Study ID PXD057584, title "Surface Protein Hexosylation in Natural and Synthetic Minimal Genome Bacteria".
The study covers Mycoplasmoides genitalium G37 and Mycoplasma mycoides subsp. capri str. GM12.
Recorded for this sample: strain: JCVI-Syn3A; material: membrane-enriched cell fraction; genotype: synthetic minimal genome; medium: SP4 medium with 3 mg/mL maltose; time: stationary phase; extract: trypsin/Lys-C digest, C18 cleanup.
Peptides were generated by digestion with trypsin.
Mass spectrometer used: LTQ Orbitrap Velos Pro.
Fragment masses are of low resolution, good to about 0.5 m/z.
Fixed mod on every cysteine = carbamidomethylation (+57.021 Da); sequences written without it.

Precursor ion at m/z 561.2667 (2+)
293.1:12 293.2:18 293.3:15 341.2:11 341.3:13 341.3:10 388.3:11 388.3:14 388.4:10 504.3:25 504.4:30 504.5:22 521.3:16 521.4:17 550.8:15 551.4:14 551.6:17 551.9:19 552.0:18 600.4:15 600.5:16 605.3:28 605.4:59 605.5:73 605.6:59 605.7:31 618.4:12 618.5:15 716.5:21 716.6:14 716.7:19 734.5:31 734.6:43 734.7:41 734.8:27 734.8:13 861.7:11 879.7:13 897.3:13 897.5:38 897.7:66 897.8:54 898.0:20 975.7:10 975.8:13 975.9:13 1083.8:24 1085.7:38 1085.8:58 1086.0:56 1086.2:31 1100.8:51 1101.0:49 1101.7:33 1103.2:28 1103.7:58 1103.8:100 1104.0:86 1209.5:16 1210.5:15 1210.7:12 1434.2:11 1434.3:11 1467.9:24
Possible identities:
1) [-17.0265]-QLYETYGHK [0.90]
Modifications: cyclisation to pyroglutamate on the N-terminus
Elemental formula: C52H72N12O16
Monoisotopic mass: 1120.5189 Da
Matched intensity: 18%
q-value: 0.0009
Protein match: Alanine dehydrogenase (ald, A0AAE2JTL9)
Protein positions: 205-213
Order taken from the database: Q1-L2, G7-H8
Interpreted peaks: 341.3 [y3]; 504.4 [y4]; 605.5 [y5]; 734.6 [y6]; 897.7 [y7]; 388.3 [b3]; 618.5 [b5]; 975.8 [b8]; 716.5 [y6-H2O]; 879.7 [y7-H2O]; 600.5 [b5-H2O]